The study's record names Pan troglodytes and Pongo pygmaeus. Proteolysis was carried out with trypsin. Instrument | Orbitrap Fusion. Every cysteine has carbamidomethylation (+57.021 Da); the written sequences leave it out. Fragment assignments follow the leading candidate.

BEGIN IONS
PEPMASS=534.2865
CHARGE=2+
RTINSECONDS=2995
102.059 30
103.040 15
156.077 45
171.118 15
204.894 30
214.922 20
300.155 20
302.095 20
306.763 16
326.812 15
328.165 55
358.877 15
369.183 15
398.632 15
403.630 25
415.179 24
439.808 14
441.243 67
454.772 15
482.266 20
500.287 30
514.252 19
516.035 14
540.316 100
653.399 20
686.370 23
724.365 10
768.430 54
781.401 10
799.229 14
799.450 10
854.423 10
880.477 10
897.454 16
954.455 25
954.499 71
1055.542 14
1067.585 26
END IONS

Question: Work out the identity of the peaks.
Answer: 156.077 (y1), 328.165 (y3), 441.243 (y4), 540.316 (y5), 653.399 (y6), 768.430 (y7), 897.454 (y8), 954.499 (y9), 300.155 (b3), 415.179 (b4)

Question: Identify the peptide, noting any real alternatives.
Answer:
  LGEDIVITAH, almost certain

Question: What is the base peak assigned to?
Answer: The identity of the m/z 540.316 peak is y5: the last 5 residues (VITAH), charge 1+.